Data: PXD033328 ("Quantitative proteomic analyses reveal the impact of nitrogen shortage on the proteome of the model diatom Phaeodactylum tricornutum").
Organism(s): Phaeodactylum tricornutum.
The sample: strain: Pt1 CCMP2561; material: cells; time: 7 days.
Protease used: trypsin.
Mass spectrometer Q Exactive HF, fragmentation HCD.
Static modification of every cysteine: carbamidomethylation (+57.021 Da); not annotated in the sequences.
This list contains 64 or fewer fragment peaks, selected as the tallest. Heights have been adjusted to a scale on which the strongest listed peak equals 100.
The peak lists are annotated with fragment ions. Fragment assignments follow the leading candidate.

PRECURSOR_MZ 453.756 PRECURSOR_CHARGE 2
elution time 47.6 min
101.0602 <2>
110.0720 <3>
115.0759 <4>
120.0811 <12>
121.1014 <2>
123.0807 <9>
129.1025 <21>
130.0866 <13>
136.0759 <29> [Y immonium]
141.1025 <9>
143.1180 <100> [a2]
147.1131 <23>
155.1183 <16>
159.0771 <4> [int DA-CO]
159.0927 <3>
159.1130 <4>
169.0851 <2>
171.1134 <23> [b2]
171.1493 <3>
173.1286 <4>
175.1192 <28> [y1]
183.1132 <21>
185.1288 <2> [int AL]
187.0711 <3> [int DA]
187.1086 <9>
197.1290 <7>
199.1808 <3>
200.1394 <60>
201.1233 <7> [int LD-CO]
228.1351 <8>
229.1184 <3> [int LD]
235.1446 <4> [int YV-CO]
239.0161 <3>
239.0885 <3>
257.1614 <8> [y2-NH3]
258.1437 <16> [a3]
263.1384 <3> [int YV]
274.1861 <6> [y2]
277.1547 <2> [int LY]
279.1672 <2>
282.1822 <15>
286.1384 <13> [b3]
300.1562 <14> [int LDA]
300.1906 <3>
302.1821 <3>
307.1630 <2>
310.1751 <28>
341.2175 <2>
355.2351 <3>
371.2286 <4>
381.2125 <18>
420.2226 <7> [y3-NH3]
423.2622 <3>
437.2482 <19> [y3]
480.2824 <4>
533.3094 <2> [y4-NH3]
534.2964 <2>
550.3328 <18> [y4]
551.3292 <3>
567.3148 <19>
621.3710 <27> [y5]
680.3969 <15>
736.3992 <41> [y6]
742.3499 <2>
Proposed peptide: GLDALYVR, almost certain
Modifications: none
Calculated monoisotopic mass: 905.4971 Da
Cleavages seen: 6 of 7
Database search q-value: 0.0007
From protein: 30S ribosomal protein S15 (PHATRDRAFT_9411, B7FR18)
Location: 44-51
Order not fixed by the main ion series: G1-L2